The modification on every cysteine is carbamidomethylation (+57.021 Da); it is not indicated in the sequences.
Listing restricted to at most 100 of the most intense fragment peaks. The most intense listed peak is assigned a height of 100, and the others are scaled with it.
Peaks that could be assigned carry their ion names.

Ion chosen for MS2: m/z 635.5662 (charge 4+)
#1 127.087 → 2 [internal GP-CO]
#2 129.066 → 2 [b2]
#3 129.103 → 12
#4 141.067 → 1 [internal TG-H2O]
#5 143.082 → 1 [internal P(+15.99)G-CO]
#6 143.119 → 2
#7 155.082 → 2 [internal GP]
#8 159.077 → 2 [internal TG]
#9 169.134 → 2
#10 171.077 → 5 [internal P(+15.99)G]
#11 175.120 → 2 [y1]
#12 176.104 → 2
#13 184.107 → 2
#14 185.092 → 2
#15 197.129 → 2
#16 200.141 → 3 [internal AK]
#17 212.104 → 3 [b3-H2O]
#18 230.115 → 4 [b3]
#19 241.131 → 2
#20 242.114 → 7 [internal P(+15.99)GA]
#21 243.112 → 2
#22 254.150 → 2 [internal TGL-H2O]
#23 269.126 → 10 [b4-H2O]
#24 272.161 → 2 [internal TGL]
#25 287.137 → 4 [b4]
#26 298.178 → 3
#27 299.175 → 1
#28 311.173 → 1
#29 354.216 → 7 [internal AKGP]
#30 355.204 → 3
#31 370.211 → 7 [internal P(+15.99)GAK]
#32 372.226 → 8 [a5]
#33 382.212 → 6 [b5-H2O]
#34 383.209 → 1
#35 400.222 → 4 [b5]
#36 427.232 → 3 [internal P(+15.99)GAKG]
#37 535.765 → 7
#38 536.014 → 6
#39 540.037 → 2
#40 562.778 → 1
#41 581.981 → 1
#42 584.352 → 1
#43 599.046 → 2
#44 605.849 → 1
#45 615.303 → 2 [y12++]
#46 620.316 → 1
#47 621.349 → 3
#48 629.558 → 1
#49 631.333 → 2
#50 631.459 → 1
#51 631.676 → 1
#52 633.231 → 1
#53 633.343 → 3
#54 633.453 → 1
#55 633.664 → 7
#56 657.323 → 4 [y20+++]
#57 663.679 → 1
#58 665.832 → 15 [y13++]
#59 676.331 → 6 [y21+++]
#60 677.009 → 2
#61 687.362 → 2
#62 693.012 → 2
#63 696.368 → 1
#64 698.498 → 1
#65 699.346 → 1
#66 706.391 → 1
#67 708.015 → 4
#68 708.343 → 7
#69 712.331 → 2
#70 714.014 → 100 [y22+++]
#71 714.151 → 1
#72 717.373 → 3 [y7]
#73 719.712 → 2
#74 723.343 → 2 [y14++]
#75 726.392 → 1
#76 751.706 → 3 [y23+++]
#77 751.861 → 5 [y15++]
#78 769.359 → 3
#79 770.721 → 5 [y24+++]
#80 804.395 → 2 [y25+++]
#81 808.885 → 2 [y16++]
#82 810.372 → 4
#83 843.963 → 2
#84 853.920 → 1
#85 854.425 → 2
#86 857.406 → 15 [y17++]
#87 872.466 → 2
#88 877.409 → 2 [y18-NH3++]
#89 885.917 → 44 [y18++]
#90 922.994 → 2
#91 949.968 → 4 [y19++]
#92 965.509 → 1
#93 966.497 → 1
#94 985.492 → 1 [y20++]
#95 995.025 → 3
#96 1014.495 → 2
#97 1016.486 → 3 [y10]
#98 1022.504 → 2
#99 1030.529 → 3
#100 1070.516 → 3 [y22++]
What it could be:
1. GATGLP(+15.99)GAKGPNGDTGRP(+15.99)GEP(+15.99)GLMGAR	tentative
2. GATGLP(+15.99)GAKGPNGDTGRP(+15.99)GEPGLM(+15.99)GAR	speculative
Observed mass: 2538.236 Da

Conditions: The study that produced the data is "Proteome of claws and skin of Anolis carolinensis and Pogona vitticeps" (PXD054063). Species listed for the study: Anolis carolinensis and Pogona vitticeps. Tissue lysed in urea/thiourea/CHAPSO/DTT at 70 °C, homogenized, reduced, alkylated, SP3 bead cleanup, trypsin/LysC digestion, SPE; nano-LC Ultimate 3000 with Orbitrap Exploris 480 and FAIMS. Sample conditions: material: back skin. Enzymatic digestion was performed using trypsin. Fragment spectra were generated by HCD and measured on Orbitrap Exploris 480.